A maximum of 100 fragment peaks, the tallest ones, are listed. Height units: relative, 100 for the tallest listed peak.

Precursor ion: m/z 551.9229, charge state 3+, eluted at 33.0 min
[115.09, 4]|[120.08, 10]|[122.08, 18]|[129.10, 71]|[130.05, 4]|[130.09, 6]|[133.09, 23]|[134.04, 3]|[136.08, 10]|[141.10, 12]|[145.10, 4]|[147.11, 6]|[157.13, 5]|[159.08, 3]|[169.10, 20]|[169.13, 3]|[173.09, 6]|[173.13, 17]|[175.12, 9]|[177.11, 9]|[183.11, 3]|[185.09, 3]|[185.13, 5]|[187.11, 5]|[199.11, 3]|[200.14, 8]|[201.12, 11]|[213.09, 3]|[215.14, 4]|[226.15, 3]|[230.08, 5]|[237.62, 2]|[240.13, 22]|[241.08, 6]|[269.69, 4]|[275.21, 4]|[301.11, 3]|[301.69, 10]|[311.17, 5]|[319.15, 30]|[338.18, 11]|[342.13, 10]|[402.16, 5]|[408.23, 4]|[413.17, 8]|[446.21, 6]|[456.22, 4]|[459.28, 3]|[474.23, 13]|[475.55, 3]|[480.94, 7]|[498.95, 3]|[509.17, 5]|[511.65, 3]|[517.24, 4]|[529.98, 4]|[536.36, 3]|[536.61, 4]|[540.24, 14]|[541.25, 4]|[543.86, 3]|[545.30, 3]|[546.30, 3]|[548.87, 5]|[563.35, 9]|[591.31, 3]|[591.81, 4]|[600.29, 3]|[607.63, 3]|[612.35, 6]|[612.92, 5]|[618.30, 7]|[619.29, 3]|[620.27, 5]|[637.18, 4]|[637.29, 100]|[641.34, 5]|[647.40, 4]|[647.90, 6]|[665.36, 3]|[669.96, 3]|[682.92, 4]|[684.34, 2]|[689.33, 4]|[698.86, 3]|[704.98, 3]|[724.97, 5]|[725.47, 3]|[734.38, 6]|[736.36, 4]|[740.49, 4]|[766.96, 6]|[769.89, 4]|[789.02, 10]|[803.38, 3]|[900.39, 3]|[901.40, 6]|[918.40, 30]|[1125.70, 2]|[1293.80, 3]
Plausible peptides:
#1 AKMDATANDVPSDRY - secure, 99%
PTMs: none
Chemical formula: C68H108N20O26S
Precursor error: +0.3 ppm
Intensity explained: 32%
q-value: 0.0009
Taxon: Homo sapiens
Precursor neutral mass: 1652.747 Da
Stretches of unproven order: A1-K2, M3-D4, N8-D9, S12-D13, R14-Y15
Fragment annotation: imm. Y = 136.08, b_2-17 = 183.11, b_2 = 200.14, internal AND = 301.11, y_5(2+) = 319.15, y_2 = 338.18, internal TAND = 402.16, b_4 = 446.21, internal PSDR = 456.22, b_5 = 517.24, y_4 = 540.24, b_6-18 = 600.29, b_6 = 618.30, y_5-18 = 619.29, y_5 = 637.29, b_7 = 689.33, y_6 = 736.36, b_9-18 = 900.39, b_9 = 918.40

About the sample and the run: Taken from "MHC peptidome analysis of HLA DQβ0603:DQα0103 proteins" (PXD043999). organism=Homo sapiens. Sample conditions: material: EBV-transformed B cell line, HLA-DQ peptidome. These peptides were analyzed without prior protease digestion. The instrument in this experiment was Q Exactive; ions were fragmented by HCD.